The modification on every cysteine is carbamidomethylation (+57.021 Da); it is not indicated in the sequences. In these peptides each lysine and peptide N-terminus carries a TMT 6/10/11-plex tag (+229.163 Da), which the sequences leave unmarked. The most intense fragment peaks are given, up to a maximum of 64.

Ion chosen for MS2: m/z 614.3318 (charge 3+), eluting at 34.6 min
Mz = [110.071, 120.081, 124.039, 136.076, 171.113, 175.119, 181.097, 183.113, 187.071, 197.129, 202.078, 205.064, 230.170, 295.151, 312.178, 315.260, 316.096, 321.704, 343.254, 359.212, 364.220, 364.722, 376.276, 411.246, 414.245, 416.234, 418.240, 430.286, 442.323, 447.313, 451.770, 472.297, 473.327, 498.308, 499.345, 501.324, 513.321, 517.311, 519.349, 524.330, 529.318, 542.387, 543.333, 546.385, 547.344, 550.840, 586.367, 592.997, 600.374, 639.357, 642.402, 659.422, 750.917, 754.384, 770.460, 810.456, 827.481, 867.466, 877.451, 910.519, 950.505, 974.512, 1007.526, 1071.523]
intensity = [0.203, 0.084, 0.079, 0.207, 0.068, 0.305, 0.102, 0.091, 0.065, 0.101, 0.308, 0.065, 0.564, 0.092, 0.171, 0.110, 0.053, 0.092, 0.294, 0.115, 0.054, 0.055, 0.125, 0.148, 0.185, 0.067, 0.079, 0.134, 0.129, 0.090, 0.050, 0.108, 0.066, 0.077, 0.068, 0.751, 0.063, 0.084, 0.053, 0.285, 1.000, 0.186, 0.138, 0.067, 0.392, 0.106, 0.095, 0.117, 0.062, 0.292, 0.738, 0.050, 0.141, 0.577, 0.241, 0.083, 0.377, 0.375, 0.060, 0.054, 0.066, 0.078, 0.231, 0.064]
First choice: ELGLQGM[+15.9949]IDDLVHR, 99%
Elemental formula: C76[13C]4H134N21[15N]O25S
Calculated mass: 1839.9716 Da
Precursor error: +1.1 ppm
Cleavages seen: 13 of 13
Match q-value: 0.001
Protein: Fused isobutyryl-CoA mutase (icmF, A0A1Z3W583)
Location: 128-141
Observed mass: 1839.974 Da
Order taken from the database: none
Fragment annotation: 529.318 b3 | 501.324 a3 | 642.402 b4 | 754.384 y6 | 230.170 tag ion | 827.481 b6 | 867.466 y7 | 175.119 y1 | 639.357 y5 | 524.330 y4 | 770.460 b5 | 1007.526 y9-64 | 110.071 Imm-H | 312.178 y2 | 411.246 y3 | 592.997 p-64^3 | 359.212 b1 | 472.297 b2 | 295.151 y2-17 | 810.456 b6-17 | 974.512 b7 | 171.113 LG internal | 950.505 y8-64 | 205.064 GM[+15.9949] internal | 1071.523 y9 | 910.519 b7-64

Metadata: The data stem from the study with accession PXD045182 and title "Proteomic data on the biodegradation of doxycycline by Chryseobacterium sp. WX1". The sample was prepared from Chryseobacterium sp. P567. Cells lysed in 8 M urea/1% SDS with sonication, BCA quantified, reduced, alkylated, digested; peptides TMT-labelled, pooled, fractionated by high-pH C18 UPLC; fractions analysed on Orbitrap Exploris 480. Experimental condition: strain: WX1; material: cells; time: 24 h; medium: doxycycline degradation medium. enzyme=trypsin. Spectra were recorded on Orbitrap Exploris 480 using HCD fragmentation.